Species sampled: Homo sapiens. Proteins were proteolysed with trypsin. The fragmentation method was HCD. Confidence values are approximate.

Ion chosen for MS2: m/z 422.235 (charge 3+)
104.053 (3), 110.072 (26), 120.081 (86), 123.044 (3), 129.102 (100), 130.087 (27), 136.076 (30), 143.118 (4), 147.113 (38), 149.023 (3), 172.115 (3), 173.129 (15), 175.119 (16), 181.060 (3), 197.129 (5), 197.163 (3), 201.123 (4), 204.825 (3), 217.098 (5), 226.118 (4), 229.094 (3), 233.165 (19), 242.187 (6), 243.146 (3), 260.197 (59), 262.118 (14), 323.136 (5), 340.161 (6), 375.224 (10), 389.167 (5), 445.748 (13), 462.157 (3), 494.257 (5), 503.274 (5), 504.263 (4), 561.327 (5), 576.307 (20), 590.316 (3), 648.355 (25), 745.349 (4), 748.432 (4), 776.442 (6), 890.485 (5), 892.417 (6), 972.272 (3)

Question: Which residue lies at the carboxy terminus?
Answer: Lysine, symbol K.

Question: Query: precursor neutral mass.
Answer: The value is 1263.683 Da, the product of (m/z − 1.00728) and 3.

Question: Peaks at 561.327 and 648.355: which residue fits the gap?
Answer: Observed difference: 87.028. Matching residue: serine (S). Residue mass: 87.032.

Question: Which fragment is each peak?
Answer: y1 (147.113), y2 (260.197), y3 (375.224), y5 (561.327), y6 (648.355), y7 (776.442), y10++ (576.307), b8 (890.485), b8++ (445.748), y1-H2O (129.102), y1-NH3 (130.087), y2-H2O (242.187), b2-H2O (243.146), b9-H2O++ (494.257), a2 (233.165), internal-NN (229.094), internal-FN (262.118), internal-SSVD (389.167), imm. F (120.081)

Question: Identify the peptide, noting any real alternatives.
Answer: IFNNKSSVDLK
Reliability: high

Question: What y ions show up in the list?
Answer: y1, y2, y3, y5, y6, y7 and y10.